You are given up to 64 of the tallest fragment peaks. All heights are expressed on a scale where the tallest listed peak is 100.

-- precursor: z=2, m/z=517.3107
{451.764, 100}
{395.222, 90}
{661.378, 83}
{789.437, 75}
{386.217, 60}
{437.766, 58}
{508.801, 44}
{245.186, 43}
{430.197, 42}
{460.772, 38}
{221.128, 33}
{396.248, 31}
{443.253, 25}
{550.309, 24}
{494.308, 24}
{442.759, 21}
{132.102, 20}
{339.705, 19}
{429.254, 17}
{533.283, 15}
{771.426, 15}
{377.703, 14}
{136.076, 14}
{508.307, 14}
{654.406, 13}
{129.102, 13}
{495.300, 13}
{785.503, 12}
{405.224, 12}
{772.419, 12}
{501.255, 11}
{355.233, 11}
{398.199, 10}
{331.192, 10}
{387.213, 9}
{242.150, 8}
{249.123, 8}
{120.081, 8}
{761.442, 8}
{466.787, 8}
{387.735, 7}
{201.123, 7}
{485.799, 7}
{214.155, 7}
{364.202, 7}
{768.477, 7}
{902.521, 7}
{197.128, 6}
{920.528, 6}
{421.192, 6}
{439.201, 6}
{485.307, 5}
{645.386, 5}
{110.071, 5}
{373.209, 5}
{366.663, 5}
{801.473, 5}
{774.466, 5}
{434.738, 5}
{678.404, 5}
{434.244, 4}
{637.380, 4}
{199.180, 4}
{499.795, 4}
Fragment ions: 132.102 y1; 245.186 y2; 785.503 y6; 466.787 y7^2+; 249.123 b2; 405.224 b3; 533.283 b4; 661.378 b5; 331.192 b5^2+; 789.437 b6; 395.222 b6^2+; 902.521 b7; 451.764 b7^2+; 355.233 y3-H2O; 768.477 y6-NH3; 387.213 b3-H2O; 771.426 b6-H2O; 386.217 b6-H2O^2+; 442.759 b7-H2O^2+; 443.253 b7-NH3^2+; 221.128 a2; 761.442 a6; 508.307 precursor-H2O^2+; 508.801 precursor-NH3^2+; 214.155 QL-CO internal; 242.150 QL internal; 120.081 F immonium
Ranked matches:
1) TFRQKQLL: very strong
Modifications: none
Chemical formula: C47H80N14O12
Monoisotopic mass: 1032.6080 Da
Mass error: -1.1 ppm
Share of listed intensity explained: 62%
From protein: Transcriptional repressor CTCF (CTCF, P49711)
Protein's organism: Homo sapiens
Order not fixed by the main ion series: none

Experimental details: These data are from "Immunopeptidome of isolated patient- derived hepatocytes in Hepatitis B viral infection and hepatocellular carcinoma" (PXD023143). The sample originates from Homo sapiens. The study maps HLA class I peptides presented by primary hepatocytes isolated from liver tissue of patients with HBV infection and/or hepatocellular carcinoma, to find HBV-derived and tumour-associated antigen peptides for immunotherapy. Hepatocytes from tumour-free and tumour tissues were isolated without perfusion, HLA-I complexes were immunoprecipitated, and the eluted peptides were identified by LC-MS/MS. Experimental condition: extract: HLA-I bound peptides (immunoprecipitation). Undigested sample; no protease applied. Instrument and fragmentation method: Orbitrap Fusion Lumos, HCD.